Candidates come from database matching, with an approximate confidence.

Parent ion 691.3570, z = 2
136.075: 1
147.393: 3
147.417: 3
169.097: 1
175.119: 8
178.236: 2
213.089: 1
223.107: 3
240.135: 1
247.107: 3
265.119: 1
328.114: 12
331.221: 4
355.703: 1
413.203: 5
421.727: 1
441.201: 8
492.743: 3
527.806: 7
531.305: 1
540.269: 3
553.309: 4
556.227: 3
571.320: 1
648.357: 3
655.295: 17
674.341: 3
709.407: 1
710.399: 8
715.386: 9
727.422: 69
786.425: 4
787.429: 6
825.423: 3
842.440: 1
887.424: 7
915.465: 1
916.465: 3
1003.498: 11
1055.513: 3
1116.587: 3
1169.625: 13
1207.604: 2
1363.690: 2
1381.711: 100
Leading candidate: PDDLVDPVAERR (confidence 99%)
Molecular formula: C58H96N18O21
Theoretical neutral mass: 1380.6997 Da
Intensity explained: 77%
Backbone bonds with an ion: 8 of 11
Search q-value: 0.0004
Protein: Moesin/ezrin/radixin homolog 1 (LOC113501302, A0A7E5WBV4)
Protein positions: 515-526
Protein's organism: Trichoplusia ni
Observed mass: 1380.699 Da
Specificity: one end was not made by the enzyme
Residues the ladder does not order: P1-D2, P7-V8, A9-E10
Ion assignments: 175.119 y1 | 331.221 y2 | 531.305 y4 | 727.422 y6 | 842.440 y7 | 421.727 y7^2 | 527.806 y9^2 | 1169.625 y10 | 213.089 b2 | 328.114 b3 | 441.201 b4 | 540.269 b5 | 655.295 b6 | 1207.604 b11 | 709.407 y6-H2O | 710.399 y6-NH3 | 355.703 y6-NH3^2 | 825.423 y7-NH3 | 413.203 a4 | 1381.711 precursor | 553.309 internal PVAER

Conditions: The study's record names Spodoptera frugiperda and Trichoplusia ni. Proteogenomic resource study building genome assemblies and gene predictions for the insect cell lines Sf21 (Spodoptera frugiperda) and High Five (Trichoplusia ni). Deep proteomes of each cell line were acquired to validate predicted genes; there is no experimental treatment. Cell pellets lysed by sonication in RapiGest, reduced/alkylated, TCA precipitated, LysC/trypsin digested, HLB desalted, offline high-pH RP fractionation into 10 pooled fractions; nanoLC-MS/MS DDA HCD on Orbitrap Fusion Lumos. Sample conditions: strain: High Five; material: cells; extract: tryptic peptides, high pH reversed-phase prefractionated; method: MaxQuant Andromeda peak list, HCD FTMS. Proteins were digested with trypsin. These are deconvoluted peaks, so an ion of higher charge, the precursor included, can appear at its 1+ m/z.